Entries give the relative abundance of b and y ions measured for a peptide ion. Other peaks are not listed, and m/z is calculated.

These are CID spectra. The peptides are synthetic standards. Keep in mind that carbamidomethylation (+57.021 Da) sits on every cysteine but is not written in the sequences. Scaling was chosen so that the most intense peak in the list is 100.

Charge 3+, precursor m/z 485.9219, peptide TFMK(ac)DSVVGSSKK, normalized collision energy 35
147.11 <1> = y1
249.12 <8> = b2
253.65 <2> = y5 2+
275.21 <2> = y2
303.18 <5> = y6 2+
352.72 <10> = y7 2+
380.16 <1> = b3
396.23 <2> = y8 2+
426.20 <1> = b7 2+
449.27 <2> = y4
453.75 <7> = y9 2+
475.74 <3> = b8 2+
506.29 <11> = y5
538.80 <10> = y10 2+
550.27 <1> = b4
604.32 <100> = y11 2+
605.36 <13> = y6
655.33 <1> = b12 2+
677.86 <7> = y12 2+
752.33 <2> = b6
851.40 <3> = b7

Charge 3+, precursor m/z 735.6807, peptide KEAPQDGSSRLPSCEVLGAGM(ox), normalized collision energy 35
223.07 <7> = y2
294.11 <2> = y3
351.13 <13> = y4
464.22 <12> = y5
528.76 <3> = b10 2+
554.29 <2> = b5
563.29 <3> = y6
585.30 <5> = b11 2+
633.83 <2> = b12 2+
653.32 <4> = y12 2+
669.32 <4> = b6
677.34 <3> = b13 2+
692.33 <3> = y7
726.34 <8> = b7
757.36 <2> = b14 2+
768.86 <2> = y15 2+
821.88 <7> = b15 2+
871.41 <30> = b16 2+
927.95 <89> = b17 2+
939.39 <3> = y9
956.47 <21> = b18 2+
974.45 <1> = y19 2+
991.98 <100> = b19 2+
1020.49 <45> = b20 2+
1036.44 <4> = y10
1305.63 <3> = y12

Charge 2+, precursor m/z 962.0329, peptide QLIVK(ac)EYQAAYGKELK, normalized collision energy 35
355.23 <11> = b3
389.24 <8> = y3
440.25 <2> = y8 2+
454.30 <10> = b4
504.28 <2> = y9 2+
517.33 <5> = y4
522.79 <3> = b8 2+
558.31 <3> = b9 2+
574.36 <38> = y5
585.81 <3> = y10 2+
593.83 <3> = b10 2+
624.41 <7> = b5
650.33 <1> = y11 2+
675.36 <3> = b11 2+
703.87 <3> = b12 2+
735.39 <28> = y12 2+
737.42 <48> = y6
753.45 <12> = b6
767.92 <3> = b13 2+
784.92 <40> = y13 2+
808.46 <41> = y7
832.44 <18> = b14 2+
841.46 <62> = y14 2+
879.49 <58> = y8
888.98 <17> = b15 2+
898.00 <22> = y15 2+
916.51 <11> = b7
1007.55 <37> = y9
1044.57 <10> = b8
1115.61 <13> = b9
1170.62 <96> = y10
1186.65 <16> = b10
1299.66 <100> = y11
1349.71 <14> = b11
1406.73 <4> = b12
1469.76 <59> = y12
1534.83 <4> = b13
1568.83 <42> = y13
1663.87 <14> = b14
1681.92 <13> = y14
1776.95 <9> = b15

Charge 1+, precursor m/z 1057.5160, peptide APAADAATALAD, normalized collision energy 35
426.20 <8> = b5
497.24 <12> = b6
568.27 <12> = b7
632.33 <2> = y7
669.32 <17> = b8
740.36 <41> = b9
818.39 <2> = y9
853.44 <100> = b10
889.43 <2> = y10
924.48 <97> = b11
986.48 <2> = y11

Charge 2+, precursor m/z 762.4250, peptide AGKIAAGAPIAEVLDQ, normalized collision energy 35
257.16 <2> = b3
262.10 <14> = y2
370.24 <11> = b4
375.19 <10> = y3
441.28 <23> = b5
474.26 <10> = y4
512.32 <33> = b6
525.80 <4> = b12 2+
569.34 <11> = b7
575.33 <7> = b13 2+
603.30 <7> = y5
631.88 <6> = b14 2+
640.38 <99> = b8
674.34 <17> = y6
689.39 <64> = b15 2+
698.40 <5> = y14 2+
726.91 <2> = y15 2+
737.43 <2> = b9
787.42 <2> = y7
850.51 <30> = b10
884.47 <100> = y8
921.55 <18> = b11
955.51 <8> = y9
1012.53 <26> = y10
1050.59 <30> = b12
1083.57 <31> = y11
1149.66 <40> = b13
1154.61 <16> = y12
1262.75 <44> = b14
1267.69 <6> = y13
1377.77 <23> = b15

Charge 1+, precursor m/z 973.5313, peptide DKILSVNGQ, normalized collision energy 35
318.14 <4> = y3
357.21 <6> = b3
417.21 <3> = y4
470.30 <23> = b4
504.24 <24> = y5
557.33 <18> = b5
617.33 <37> = y6
656.40 <100> = b6
730.41 <23> = y7
770.44 <56> = b7
827.46 <48> = b8
858.50 <51> = y8

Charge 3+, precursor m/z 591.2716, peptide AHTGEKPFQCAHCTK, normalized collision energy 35
209.10 <18> = b2
248.16 <10> = y2
310.15 <3> = b3
408.19 <5> = y3
545.25 <5> = y4
574.75 <8> = y9 2+
616.29 <3> = y5
638.80 <8> = y10 2+
682.81 <2> = b12 2+
703.32 <2> = y11 2+
731.83 <57> = y12 2+
762.83 <3> = b13 2+
776.32 <7> = y6
782.36 <100> = y13 2+
813.35 <8> = b14 2+
1148.50 <5> = y9

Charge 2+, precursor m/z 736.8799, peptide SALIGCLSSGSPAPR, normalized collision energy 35
272.16 <40> = b3
343.21 <2> = y3
385.24 <13> = b4
440.26 <100> = y4
442.27 <6> = b5
516.25 <1> = y10 2+
527.29 <48> = y5
544.76 <2> = y11 2+
584.32 <47> = y6
602.30 <14> = b6
657.85 <33> = y13 2+
671.35 <43> = y7
693.36 <2> = y14 2+
715.38 <35> = b7
758.38 <61> = y8
802.41 <21> = b8
871.46 <34> = y9
889.44 <15> = b9
946.47 <24> = b10
1031.49 <26> = y10
1033.50 <67> = b11
1088.52 <90> = y11
1130.55 <2> = b12
1201.59 <55> = b13

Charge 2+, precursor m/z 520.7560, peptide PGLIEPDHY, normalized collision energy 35
155.08 <19> = b2
182.08 <5> = y1
268.17 <95> = b3
319.14 <30> = y2
381.25 <49> = b4
387.18 <14> = y6 2+
430.22 <92> = b8 2+
434.17 <22> = y3
443.72 <14> = y7 2+
472.23 <14> = y8 2+
510.29 <65> = b5
531.22 <78> = y4
607.34 <5> = b6
660.26 <86> = y5
722.37 <24> = b7
773.35 <100> = y6
859.43 <16> = b8
886.43 <38> = y7
943.45 <49> = y8

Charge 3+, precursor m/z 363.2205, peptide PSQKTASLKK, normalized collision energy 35
147.11 <23> = y1
185.09 <19> = b2
221.13 <4> = b4 2+
238.17 <4> = y4 2+
271.65 <19> = b5 2+
273.68 <4> = y5 2+
275.21 <8> = y2
307.17 <15> = b6 2+
313.15 <27> = b3
324.21 <38> = y6 2+
350.68 <4> = b7 2+
388.29 <12> = y3
441.25 <92> = b4
452.28 <15> = y8 2+
471.27 <88> = b9 2+
475.32 <38> = y4
495.80 <100> = y9 2+
546.36 <27> = y5
647.41 <12> = y6
775.50 <4> = y7
813.45 <15> = b8

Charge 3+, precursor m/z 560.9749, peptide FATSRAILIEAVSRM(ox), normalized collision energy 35
166.05 <2> = y1
322.15 <5> = y2
409.19 <13> = y3
411.21 <4> = y7 2+
430.75 <5> = b8 2+
467.75 <1> = y8 2+
487.30 <10> = b9 2+
508.25 <15> = y4
551.82 <2> = b10 2+
579.29 <14> = y5
587.33 <17> = b11 2+
636.87 <7> = b12 2+
637.87 <5> = y11 2+
680.39 <6> = b13 2+
681.38 <1> = y12 2+
708.33 <11> = y6
731.91 <3> = y13 2+
747.41 <4> = b7
758.44 <100> = b14 2+
767.42 <1> = y14 2+
821.42 <2> = y7
860.50 <7> = b8
973.58 <3> = b9

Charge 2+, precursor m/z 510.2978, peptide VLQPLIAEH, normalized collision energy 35
213.16 <21> = b2
291.67 <1> = y5 2+
341.22 <45> = b3
356.16 <14> = y3
404.22 <44> = y7 2+
438.27 <1> = b4
460.76 <6> = y8 2+
469.24 <3> = y4
551.36 <1> = b5
664.44 <7> = b6
679.38 <100> = y6
807.44 <25> = y7

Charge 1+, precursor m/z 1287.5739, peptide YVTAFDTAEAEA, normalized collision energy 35
435.22 <3> = b4
582.29 <2> = b5
591.26 <1> = y6
697.32 <7> = b6
706.29 <7> = y7
798.37 <10> = b7
853.36 <6> = y8
869.40 <22> = b8
924.39 <2> = y9
998.45 <42> = b9
1025.44 <5> = y10
1069.48 <65> = b10
1198.53 <100> = b11

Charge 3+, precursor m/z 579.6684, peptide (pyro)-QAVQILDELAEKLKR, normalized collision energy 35
282.14 <10> = b3
372.74 <3> = y6 2+
410.20 <23> = b4
429.28 <3> = y7 2+
493.80 <21> = y8 2+
523.29 <23> = b5
551.32 <29> = y9 2+
607.86 <85> = y10 2+
636.37 <3> = b6
664.40 <100> = y11 2+
728.43 <28> = y12 2+
777.96 <3> = y13 2+